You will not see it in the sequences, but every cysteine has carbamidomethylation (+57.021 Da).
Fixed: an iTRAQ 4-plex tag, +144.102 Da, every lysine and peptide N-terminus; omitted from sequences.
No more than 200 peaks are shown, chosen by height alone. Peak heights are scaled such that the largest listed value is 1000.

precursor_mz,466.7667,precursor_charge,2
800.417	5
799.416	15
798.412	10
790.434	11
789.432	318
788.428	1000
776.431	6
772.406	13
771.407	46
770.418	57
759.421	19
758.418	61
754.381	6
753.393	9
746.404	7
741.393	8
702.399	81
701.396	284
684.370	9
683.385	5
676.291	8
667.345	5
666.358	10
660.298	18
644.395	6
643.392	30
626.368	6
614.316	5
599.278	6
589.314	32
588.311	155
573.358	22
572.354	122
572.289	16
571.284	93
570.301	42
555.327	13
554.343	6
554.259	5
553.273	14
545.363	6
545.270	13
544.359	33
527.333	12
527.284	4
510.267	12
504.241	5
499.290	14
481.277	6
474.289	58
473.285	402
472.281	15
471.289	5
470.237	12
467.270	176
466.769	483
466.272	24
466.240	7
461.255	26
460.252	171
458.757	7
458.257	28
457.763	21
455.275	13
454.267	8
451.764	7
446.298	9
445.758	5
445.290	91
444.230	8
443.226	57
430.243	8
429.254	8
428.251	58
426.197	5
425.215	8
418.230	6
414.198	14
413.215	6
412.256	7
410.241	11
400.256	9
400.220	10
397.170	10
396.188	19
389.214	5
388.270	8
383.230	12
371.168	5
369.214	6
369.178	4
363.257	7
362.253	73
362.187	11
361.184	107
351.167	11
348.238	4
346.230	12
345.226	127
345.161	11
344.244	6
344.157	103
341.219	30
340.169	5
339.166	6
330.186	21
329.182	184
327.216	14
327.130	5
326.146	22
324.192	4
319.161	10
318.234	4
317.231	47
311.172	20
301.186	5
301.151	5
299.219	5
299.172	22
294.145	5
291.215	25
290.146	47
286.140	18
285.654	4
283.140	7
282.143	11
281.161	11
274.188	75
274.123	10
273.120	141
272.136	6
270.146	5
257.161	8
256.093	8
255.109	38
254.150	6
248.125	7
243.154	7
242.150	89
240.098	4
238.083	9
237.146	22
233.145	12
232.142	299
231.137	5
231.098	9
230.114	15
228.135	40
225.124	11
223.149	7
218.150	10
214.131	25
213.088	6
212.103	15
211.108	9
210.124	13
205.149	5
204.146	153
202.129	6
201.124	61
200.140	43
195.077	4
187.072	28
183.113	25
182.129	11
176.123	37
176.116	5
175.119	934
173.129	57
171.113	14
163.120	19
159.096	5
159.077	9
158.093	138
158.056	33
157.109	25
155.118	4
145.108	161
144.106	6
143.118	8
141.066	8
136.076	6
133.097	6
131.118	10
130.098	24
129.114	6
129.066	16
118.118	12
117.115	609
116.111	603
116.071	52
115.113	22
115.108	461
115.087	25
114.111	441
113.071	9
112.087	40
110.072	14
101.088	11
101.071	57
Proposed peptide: SLQVADR
Estimated probability: 99%
Elemental formula: C36[13C]3H69N12[15N]O13 | Calculated monoisotopic mass: 931.5209 Da | Share of listed intensity explained: 71% | Bond coverage: 6 of 6 | Protein's organism: Mus musculus | Residues the ladder does not order: none
Fragment assignments: 101.071 immonium Q, 112.087 immonium R-NH3, 114.111 reporter, 115.108 reporter, 115.113 reporter, 116.111 reporter, 117.115 reporter, 118.118 reporter iso1, 129.114 immonium R, 143.118 VA-CO internal, 145.108 cleaved tag, 157.109 y_1-H2O, 158.093 y_1-NH3, 159.077 AD-CO internal, 159.096 y_1-NH3 iso1, 171.113 VA internal, 175.119 y_1, 176.123 y_1 iso1, 187.072 AD internal, 200.140 QV-CO internal, 204.146 a_1, 205.149 a_1 iso1, 228.135 QV internal, 232.142 b_1, 233.145 b_1 iso1, 242.150 LQ internal, 243.154 LQ internal iso1, 272.136 y_2-H2O, 273.120 y_2-NH3, 274.123 y_2-NH3 iso1, 285.654 y_5-H2O(2+), 286.140 VAD internal, 290.146 y_2, 299.172 QVA internal, 317.231 a_2, 318.234 a_2 iso1, 327.216 b_2-H2O, 341.219 LQV internal, 344.157 y_3-NH3, 345.161 y_3-NH3 iso1, 345.226 b_2, 346.230 b_2 iso1, 361.184 y_3, 362.187 y_3 iso1, 412.256 LQVA internal, 414.198 QVAD internal, 443.226 y_4-NH3, 444.230 y_4-NH3 iso1, 445.290 a_3, 455.275 b_3-H2O, 457.763 p-H2O(2+), 458.257 p-NH3(2+), 458.757 p-NH3(2+) iso1, 460.252 y_4, 461.255 y_4 iso1, 466.769 p(2+), 467.270 p(2+) iso1, 473.285 b_3, 474.289 b_3 iso1, 544.359 a_4, 545.363 a_4 iso1, 554.343 b_4-H2O, 555.327 b_4-NH3, 570.301 y_5-H2O, 571.284 y_5-NH3, 572.289 y_5-NH3 iso1, 572.354 b_4, 573.358 b_4 iso1, 588.311 y_5, 589.314 y_5 iso1, 626.368 b_5-NH3, 643.392 b_5, 644.395 b_5 iso1, 683.385 y_6-H2O, 684.370 y_6-NH3, 701.396 y_6, 702.399 y_6 iso1, 741.393 b_6-NH3, 758.418 b_6, 759.421 b_6 iso1

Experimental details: Sample organism: Mus musculus. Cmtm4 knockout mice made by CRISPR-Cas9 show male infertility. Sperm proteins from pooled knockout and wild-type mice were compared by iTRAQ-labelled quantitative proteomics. Recorded for this sample: material: sperm; itraq mix: Cmtm4 knockout and wild type. The proteins underwent trypsin digestion. Measured on Q Exactive.